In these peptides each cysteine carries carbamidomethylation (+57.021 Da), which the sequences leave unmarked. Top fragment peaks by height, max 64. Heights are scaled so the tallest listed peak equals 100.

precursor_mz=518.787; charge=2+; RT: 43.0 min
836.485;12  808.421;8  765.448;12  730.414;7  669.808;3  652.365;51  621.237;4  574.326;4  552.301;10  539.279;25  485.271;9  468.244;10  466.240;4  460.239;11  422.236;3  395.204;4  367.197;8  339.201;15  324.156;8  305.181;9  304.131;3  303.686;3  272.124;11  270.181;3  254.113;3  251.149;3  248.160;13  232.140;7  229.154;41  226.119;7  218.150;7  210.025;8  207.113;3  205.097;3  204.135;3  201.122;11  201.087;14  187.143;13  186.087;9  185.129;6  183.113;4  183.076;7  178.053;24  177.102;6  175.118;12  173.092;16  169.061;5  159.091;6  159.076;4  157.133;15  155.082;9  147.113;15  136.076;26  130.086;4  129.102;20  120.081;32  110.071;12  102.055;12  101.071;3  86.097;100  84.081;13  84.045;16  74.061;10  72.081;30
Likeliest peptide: EAAILAYSAK
Chance of being right: 99%
Calculated monoisotopic mass: 1035.5601 Da | Backbone bonds with an ion: 8 of 9 | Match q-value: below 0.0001 | Protein match: Delta-aminolevulinic acid dehydratase (RAM_02490, A0A9R0NQW9) | Protein positions: 172-181 | Species: Amycolatopsis mediterranei | Observed mass: 1035.559 Da
Peak assignments:
836.485;12[y8]  808.421;8[unknown]  765.448;12[y7]  730.414;7[unknown]  669.808;3[unknown]  652.365;51[y6]  621.237;4[unknown]  574.326;4[unknown]  552.301;10[unknown]  539.279;25[y5]  485.271;9[unknown]  468.244;10[y4]  466.240;4[unknown]  460.239;11[unknown]  422.236;3[unknown]  395.204;4[unknown]  367.197;8[b4-H2O]  339.201;15[unknown]  324.156;8[unknown]  305.181;9[y3]  304.131;3[unknown]  303.686;3[unknown]  272.124;11[b3]  270.181;3[unknown]  254.113;3[b3-H2O]  251.149;3[unknown]  248.160;13[unknown]  232.140;7[unknown]  229.154;41[unknown]  226.119;7[unknown]  218.150;7[y2]  210.025;8[unknown]  207.113;3[unknown]  205.097;3[unknown]  204.135;3[unknown]  201.122;11[y2-NH3]  201.087;14[b2]  187.143;13[unknown]  186.087;9[unknown]  185.129;6[int(AI)]  183.113;4[unknown]  183.076;7[b2-H2O]  178.053;24[unknown]  177.102;6[unknown]  175.118;12[unknown]  173.092;16[a2]  169.061;5[unknown]  159.091;6[unknown]  159.076;4[int(SA)]  157.133;15[int(AI-CO)]  155.082;9[unknown]  147.113;15[y1]  136.076;26[Imm-Y]  130.086;4[y1-NH3]  129.102;20[y1-H2O]  120.081;32[unknown]  110.071;12[unknown]  102.055;12[a1]  101.071;3[unknown]  86.097;100[Imm-L/I]  84.081;13[Imm-K-NH3]  84.045;16[Imm-E-H2O]  74.061;10[unknown]  72.081;30[unknown]

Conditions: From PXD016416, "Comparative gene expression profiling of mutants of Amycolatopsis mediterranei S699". Taxon: Amycolatopsis mediterranei S699. Recorded for this sample: material: cells. Proteolysis was carried out with trypsin. Which instrument? Q Exactive.